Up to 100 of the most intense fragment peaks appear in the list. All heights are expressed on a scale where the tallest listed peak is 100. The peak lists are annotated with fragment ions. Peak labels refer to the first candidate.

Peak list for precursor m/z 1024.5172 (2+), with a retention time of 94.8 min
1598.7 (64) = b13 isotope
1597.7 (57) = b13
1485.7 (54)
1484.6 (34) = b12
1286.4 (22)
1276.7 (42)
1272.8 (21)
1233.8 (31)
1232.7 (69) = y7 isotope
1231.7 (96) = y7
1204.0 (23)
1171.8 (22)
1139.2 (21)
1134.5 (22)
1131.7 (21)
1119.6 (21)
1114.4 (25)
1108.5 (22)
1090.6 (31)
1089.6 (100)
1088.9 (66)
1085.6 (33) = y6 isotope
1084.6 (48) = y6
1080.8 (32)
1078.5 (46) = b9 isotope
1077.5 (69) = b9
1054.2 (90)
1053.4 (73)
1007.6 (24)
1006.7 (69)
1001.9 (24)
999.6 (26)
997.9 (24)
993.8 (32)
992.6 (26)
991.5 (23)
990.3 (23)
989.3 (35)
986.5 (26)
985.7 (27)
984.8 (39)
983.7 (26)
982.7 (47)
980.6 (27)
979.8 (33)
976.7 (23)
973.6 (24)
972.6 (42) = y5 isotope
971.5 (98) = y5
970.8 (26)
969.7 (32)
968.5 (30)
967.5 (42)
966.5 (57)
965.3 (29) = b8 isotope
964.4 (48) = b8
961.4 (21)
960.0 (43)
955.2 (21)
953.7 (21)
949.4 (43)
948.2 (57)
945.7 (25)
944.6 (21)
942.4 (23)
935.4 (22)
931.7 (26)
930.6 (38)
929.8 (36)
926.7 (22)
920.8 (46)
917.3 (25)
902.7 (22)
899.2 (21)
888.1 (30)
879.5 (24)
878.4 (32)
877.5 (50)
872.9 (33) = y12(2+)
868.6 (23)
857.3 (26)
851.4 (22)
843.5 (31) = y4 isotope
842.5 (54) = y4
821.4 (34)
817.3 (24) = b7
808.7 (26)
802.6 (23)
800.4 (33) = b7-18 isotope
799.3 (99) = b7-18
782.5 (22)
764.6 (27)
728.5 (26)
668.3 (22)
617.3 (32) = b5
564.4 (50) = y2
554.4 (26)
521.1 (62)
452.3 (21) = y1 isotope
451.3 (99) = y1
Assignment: [Acetyl]-M[Oxidation]NPESSIFIEDYLK[TMTpro] - 99%
PTMs: acetylation on the N-terminus, oxidation on M1 and a TMTpro tag on K14 | Precursor mass error: +2.6 ppm | Explained intensity: 32% | Bond coverage: 8 of 13 | From protein: Apolipoprotein L2 (APOL2, Q9BQE5) | Position in protein: 1-14 | Organism: Homo sapiens | Observed mass: 2047.020 Da

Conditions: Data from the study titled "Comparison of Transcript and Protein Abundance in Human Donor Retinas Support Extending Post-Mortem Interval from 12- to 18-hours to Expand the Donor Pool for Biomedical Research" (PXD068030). Taxonomy: Homo sapiens. The sample: material: retina (macular punch inferior to fovea); mixed in multiplex: post-mortem interval 12 h and 18 h, 7 donors; fraction: high pH fraction 20% acetonitrile. Protease for the digest: trypsin. Peptides were fragmented with CID and the spectra were recorded on Orbitrap Eclipse. MS2 resolution: low (0.5 m/z tolerance).